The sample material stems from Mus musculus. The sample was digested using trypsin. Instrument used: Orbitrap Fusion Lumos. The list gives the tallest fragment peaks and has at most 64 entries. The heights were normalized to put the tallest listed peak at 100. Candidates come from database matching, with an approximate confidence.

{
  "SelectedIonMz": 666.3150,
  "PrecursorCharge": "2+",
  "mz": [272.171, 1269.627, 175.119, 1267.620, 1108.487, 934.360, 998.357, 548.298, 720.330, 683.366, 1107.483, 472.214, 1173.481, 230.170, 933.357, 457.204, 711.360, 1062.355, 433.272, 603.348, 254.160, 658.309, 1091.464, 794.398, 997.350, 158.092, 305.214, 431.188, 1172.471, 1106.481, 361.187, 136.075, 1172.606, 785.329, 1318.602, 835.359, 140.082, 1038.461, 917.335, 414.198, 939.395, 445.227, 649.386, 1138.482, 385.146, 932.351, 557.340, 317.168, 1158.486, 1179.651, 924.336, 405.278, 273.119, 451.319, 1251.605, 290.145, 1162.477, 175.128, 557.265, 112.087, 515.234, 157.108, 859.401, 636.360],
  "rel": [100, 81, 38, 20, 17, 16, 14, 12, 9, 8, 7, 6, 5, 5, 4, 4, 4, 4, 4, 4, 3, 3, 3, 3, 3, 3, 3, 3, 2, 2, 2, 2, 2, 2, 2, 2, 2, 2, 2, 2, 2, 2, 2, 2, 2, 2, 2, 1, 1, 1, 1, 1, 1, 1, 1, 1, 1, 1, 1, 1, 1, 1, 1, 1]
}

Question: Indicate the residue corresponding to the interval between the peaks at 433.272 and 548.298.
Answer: Gap 115.026: aspartate (D), residue mass 115.027.

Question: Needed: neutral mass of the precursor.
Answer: Mass (neutral) 1330.615 Da, computed as (m/z − 1.00728) × 2.

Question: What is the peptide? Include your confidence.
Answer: (tmtpro)-QDYM(ox)PSDR (98%)

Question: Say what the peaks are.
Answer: {"175.119": "y1", "290.145": "y2", "433.272": "b1", "548.298": "b2", "711.360": "b3", "157.108": "y1-18", "158.092": "y1-17", "273.119": "y2-17", "457.204": "y4-17", "557.265": "y5-64", "720.330": "y6-64", "835.359": "y7-64", "794.398": "b4-64", "405.278": "a1", "683.366": "a3", "112.087": "immonium R-17", "136.075": "immonium Y", "305.214": "whole tag"}

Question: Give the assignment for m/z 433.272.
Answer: m/z 433.272 is identified as b1, representing the first residue (Q), charge 1+.

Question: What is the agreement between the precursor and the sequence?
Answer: The calculated m/z is 666.3147, so the error is +0.5 ppm.

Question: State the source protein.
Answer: Phytanoyl-CoA dioxygenase, peroxisomal (Phyh, O35386), residues 109 to 116.